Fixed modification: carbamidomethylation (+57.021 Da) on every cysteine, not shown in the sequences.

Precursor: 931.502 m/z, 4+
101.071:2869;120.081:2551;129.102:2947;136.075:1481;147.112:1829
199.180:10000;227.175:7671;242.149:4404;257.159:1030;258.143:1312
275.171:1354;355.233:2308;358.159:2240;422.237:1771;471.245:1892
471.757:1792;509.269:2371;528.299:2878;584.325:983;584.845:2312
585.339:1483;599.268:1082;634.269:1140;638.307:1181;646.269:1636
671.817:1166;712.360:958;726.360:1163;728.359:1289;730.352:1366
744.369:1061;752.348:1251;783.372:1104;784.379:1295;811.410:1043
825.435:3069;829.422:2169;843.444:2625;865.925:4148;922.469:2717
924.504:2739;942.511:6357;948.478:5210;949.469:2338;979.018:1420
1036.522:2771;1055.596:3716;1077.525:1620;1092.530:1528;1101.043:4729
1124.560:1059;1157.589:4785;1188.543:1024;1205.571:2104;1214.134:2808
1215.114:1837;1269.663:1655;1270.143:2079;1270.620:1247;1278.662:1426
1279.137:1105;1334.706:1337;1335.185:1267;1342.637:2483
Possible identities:
1) IIASEETVVLLQLLEDILFQLHQEPVNESFQK	0.99
Mods: none | Elemental formula: C170H272N40O53 | Measured neutral mass: 3721.979 Da | Residues whose order the peaks leave open: A3-T7, L11-Q12, F19-Q20, P25-V26
Peak identities:
101.071:2869 Q immonium;120.081:2551 F immonium;129.102:2947 y1-H2O;136.075:1481 none;147.112:1829 y1
199.180:10000 a2;227.175:7671 b2;242.149:4404 internal LQ;257.159:1030 y2-H2O;258.143:1312 y2-NH3
275.171:1354 y2;355.233:2308 internal LLQ;358.159:2240 internal LED;422.237:1771 y3;471.245:1892 internal LLED
471.757:1792 none;509.269:2371 y4;528.299:2878 none;584.325:983 none;584.845:2312 none
585.339:1483 none;599.268:1082 none;634.269:1140 none;638.307:1181 y5;646.269:1636 none
671.817:1166 y11 2+;712.360:958 none;726.360:1163 b7-H2O;728.359:1289 y12 2+;730.352:1366 none
744.369:1061 b7;752.348:1251 y6;783.372:1104 none;784.379:1295 none;811.410:1043 none
825.435:3069 b8-H2O;829.422:2169 none;843.444:2625 b8;865.925:4148 y14 2+;922.469:2717 y15 2+
924.504:2739 b9-H2O;942.511:6357 b9;948.478:5210 y8;949.469:2338 none;979.018:1420 y16 2+
1036.522:2771 y17 2+;1055.596:3716 b10;1077.525:1620 y9;1092.530:1528 y18-NH3 2+;1101.043:4729 y18 2+
1124.560:1059 none;1157.589:4785 y19 2+;1188.543:1024 y10-NH3;1205.571:2104 y10;1214.134:2808 y20 2+
1215.114:1837 none;1269.663:1655 y21-NH3 2+;1270.143:2079 none;1270.620:1247 none;1278.662:1426 none
1279.137:1105 none;1334.706:1337 y22 2+;1335.185:1267 none;1342.637:2483 y11

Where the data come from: The sample originates from Homo sapiens. The sample: material: ejaculated spermatozoa. Digestion enzyme: trypsin. The technique used to fragment the peptides was HCD.